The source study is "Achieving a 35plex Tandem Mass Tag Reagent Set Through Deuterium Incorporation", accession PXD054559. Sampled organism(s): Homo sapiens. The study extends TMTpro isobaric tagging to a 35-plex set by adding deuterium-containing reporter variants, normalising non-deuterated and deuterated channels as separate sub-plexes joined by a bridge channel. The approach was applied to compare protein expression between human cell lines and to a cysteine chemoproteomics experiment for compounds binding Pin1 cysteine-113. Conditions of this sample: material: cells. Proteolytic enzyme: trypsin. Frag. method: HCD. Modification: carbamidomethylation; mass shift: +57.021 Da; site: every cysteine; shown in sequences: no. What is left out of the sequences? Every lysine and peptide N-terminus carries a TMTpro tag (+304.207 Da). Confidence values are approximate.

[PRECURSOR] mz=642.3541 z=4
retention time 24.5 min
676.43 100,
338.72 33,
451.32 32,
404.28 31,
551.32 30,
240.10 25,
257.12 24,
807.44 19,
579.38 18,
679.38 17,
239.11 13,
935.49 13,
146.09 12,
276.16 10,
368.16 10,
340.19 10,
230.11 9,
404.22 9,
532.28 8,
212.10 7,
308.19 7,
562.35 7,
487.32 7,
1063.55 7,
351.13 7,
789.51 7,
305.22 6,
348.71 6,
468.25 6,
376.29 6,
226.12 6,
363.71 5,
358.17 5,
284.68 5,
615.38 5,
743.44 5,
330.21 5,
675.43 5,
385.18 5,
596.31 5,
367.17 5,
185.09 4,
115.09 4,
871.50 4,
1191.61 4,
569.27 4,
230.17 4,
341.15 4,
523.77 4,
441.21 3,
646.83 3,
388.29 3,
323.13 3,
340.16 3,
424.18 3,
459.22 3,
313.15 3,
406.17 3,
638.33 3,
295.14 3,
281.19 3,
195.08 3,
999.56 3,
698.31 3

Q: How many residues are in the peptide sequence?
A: 16 residues in total.

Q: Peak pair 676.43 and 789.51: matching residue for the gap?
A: With a residue mass of 113.08, leucine or isoleucine (L/I) matches the gap of 113.08.

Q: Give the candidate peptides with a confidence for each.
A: VM[Oxidation]QQQQQTTQQQLPQK
Confidence in the match: confident

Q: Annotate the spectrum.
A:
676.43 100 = y3,
338.72 33 = y3++,
451.32 32 = y1,
404.28 31 = b1,
551.32 30 = b2,
240.10 25 = n/a,
257.12 24 = QQ internal,
807.44 19 = b4,
579.38 18 = y2,
679.38 17 = b3,
239.11 13 = n/a,
935.49 13 = b5,
146.09 12 = n/a,
276.16 10 = n/a,
368.16 10 = n/a,
340.19 10 = n/a,
230.11 9 = QT internal,
404.22 9 = n/a,
532.28 8 = n/a,
212.10 7 = QT-H2O internal,
308.19 7 = n/a,
562.35 7 = y2-NH3,
487.32 7 = b2-CH4SO,
1063.55 7 = b6,
351.13 7 = n/a,
789.51 7 = y4,
305.22 6 = cleaved tag,
348.71 6 = n/a,
468.25 6 = n/a,
376.29 6 = a1,
226.12 6 = PQ internal,
363.71 5 = n/a,
358.17 5 = QQT internal,
284.68 5 = n/a,
615.38 5 = b3-CH4SO,
743.44 5 = b4-CH4SO,
330.21 5 = y3-NH3++,
675.43 5 = n/a,
385.18 5 = QQQ internal,
596.31 5 = n/a,
367.17 5 = n/a,
185.09 4 = n/a,
115.09 4 = n/a,
871.50 4 = b5-CH4SO,
1191.61 4 = b7,
569.27 4 = n/a,
230.17 4 = n/a,
341.15 4 = n/a,
523.77 4 = n/a,
441.21 3 = n/a,
646.83 3 = n/a,
388.29 3 = n/a,
323.13 3 = n/a,
340.16 3 = QQT-H2O internal,
424.18 3 = n/a,
459.22 3 = QQTT internal,
313.15 3 = n/a,
406.17 3 = n/a,
638.33 3 = n/a,
295.14 3 = n/a,
281.19 3 = n/a,
195.08 3 = n/a,
999.56 3 = b6-CH4SO,
698.31 3 = n/a

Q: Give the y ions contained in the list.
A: y1, y2, y3 and y4.